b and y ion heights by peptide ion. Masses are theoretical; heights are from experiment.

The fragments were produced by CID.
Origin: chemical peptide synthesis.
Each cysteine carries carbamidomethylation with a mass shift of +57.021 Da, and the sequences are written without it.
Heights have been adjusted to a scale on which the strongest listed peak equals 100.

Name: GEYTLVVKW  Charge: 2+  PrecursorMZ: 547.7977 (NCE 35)
<peaks>
187.071 | 5 = b2+
205.097 | 56 = y1+
333.192 | 49 = y2+
350.135 | 7 = b3+
432.261 | 25 = y3+
445.753 | 11 = b8++
451.182 | 8 = b4+
454.766 | 16 = y7++
519.287 | 8 = y8++
531.329 | 39 = y4+
564.266 | 14 = b5+
644.413 | 11 = y5+
663.335 | 37 = b6+
745.461 | 19 = y6+
762.403 | 94 = b7+
890.498 | 100 = b8+
908.524 | 14 = y7+
</peaks>

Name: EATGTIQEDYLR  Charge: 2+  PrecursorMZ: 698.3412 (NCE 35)
<peaks>
288.203 | 6 = y2+
302.135 | 2 = b3+
451.266 | 27 = y3+
460.204 | 3 = b5+
519.267 | 4 = y8++
547.777 | 6 = y9++
566.293 | 22 = y4+
573.288 | 5 = b6+
598.301 | 72 = y10++
633.820 | 2 = y11++
823.394 | 100 = y6+
830.389 | 3 = b8+
936.479 | 43 = y7+
945.416 | 4 = b9+
1037.526 | 11 = y8+
1094.548 | 15 = y9+
1108.479 | 2 = b10+
1195.595 | 5 = y10+
1221.563 | 3 = b11+
</peaks>

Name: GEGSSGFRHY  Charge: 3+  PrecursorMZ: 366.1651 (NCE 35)
<peaks>
187.071 | 12 = b2+
383.685 | 2 = y6++
427.201 | 2 = y7++
455.712 | 100 = y8++
</peaks>

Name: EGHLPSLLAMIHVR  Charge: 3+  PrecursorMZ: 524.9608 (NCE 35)
<peaks>
175.119 | 5 = y1+
206.127 | 4 = y3++
262.669 | 9 = y4++
274.187 | 10 = y2+
324.130 | 8 = b3+
328.189 | 14 = y5++
363.708 | 23 = y6++
367.695 | 2 = b7++
411.246 | 44 = y3+
420.250 | 18 = y7++
424.237 | 8 = b8++
437.214 | 11 = b4+
459.756 | 14 = b9++
476.792 | 2 = y8++
524.330 | 5 = y4+
525.276 | 1 = b10++
568.834 | 100 = y10++
581.818 | 2 = b11++
621.299 | 1 = b6+
625.376 | 30 = y11++
650.348 | 7 = b12++
655.371 | 42 = y5+
693.906 | 3 = y12++
699.882 | 4 = b13++
726.408 | 42 = y6+
734.383 | 14 = b7+
839.492 | 8 = y7+
847.467 | 7 = b8+
918.504 | 8 = b9+
952.576 | 1 = y8+
1049.545 | 4 = b10+
</peaks>

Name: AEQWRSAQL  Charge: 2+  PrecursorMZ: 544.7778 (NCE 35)
<peaks>
201.087 | 5 = b2+
260.160 | 8 = y2+
329.146 | 7 = b3+
331.198 | 1 = y3+
379.683 | 3 = b6++
415.201 | 6 = b7++
418.230 | 7 = y4+
444.738 | 25 = y7++
479.230 | 100 = b8++
509.259 | 2 = y8++
515.225 | 6 = b4+
574.331 | 11 = y5+
671.326 | 16 = b5+
758.358 | 5 = b6+
760.410 | 16 = y6+
829.395 | 23 = b7+
888.469 | 9 = y7+
957.454 | 4 = b8+
</peaks>

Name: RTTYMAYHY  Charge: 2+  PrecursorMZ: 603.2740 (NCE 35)
<peaks>
319.140 | 21 = y2+
362.676 | 1 = b6++
482.203 | 7 = y3+
512.737 | 79 = b8++
522.267 | 39 = b4+
553.241 | 4 = y4+
653.308 | 6 = b5+
684.281 | 1 = y5+
724.345 | 20 = b6+
887.408 | 100 = b7+
1024.467 | 3 = b8+
1049.440 | 1 = y8+
</peaks>

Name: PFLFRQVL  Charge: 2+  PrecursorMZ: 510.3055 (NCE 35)
<peaks>
231.170 | 2 = y2+
245.128 | 38 = b2+
331.195 | 1 = b5++
358.213 | 17 = b3+
359.229 | 3 = y3+
388.245 | 2 = y6++
395.224 | 28 = b6++
444.758 | 100 = b7++
515.330 | 5 = y4+
661.382 | 5 = b5+
662.398 | 46 = y5+
775.482 | 84 = y6+
789.441 | 10 = b6+
888.509 | 7 = b7+
922.551 | 13 = y7+
</peaks>

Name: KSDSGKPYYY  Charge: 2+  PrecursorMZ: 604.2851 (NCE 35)
<peaks>
182.081 | 3 = y1+
216.134 | 4 = b2+
331.161 | 16 = b3+
345.145 | 29 = y2+
418.193 | 6 = b4+
432.217 | 4 = b8++
439.208 | 2 = y7++
475.215 | 10 = b5+
496.722 | 4 = y8++
508.208 | 2 = y3+
513.748 | 100 = b9++
700.362 | 3 = b7+
733.356 | 3 = y5+
790.377 | 8 = y6+
863.426 | 30 = b8+
877.409 | 26 = y7+
992.436 | 19 = y8+
1026.489 | 8 = b9+
1079.468 | 59 = y9+
</peaks>